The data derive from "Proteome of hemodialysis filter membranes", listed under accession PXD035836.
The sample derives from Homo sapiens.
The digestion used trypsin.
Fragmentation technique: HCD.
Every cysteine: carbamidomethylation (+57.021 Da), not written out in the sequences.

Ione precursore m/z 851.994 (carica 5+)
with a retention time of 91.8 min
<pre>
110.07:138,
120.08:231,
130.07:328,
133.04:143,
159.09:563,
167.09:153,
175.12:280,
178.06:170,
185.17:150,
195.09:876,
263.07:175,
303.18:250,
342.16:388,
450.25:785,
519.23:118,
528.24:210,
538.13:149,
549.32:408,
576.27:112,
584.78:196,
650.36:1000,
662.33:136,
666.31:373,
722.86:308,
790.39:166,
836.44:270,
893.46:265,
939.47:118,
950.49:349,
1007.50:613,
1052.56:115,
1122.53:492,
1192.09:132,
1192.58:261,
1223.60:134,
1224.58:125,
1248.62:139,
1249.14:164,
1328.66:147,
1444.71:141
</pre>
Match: GHFLSGW(diox)HTIYLPDCRPLTVLCDM(ox)DTDGGGWTVFQR 0.80
What each peak is:
- y5, 650.36
- b2, 195.09
- y3, 450.25
- y9, 1007.50
- imm(W), 159.09
- y10, 1122.53
- y4, 549.32
- b3, 342.16
- b11^2+, 666.31
- y8, 950.49
- b12^2+, 722.86
- y1, 175.12
- y6, 836.44
- y7, 893.46
- b20^2+ iso1, 1192.58
- y2, 303.18
- imm(F), 120.08
- b9^2+, 528.24
- b10^2+, 584.78
- int DM(ox), 263.07
- a2, 167.09
- int CDM(ox)D, 538.13
- b22^2+, 1328.66
- imm(C(cam)), 133.04
- b12, 1444.71
- b21^2+, 1248.62
- imm(H), 110.07
- b20^2+, 1192.09
- b9-18^2+, 519.23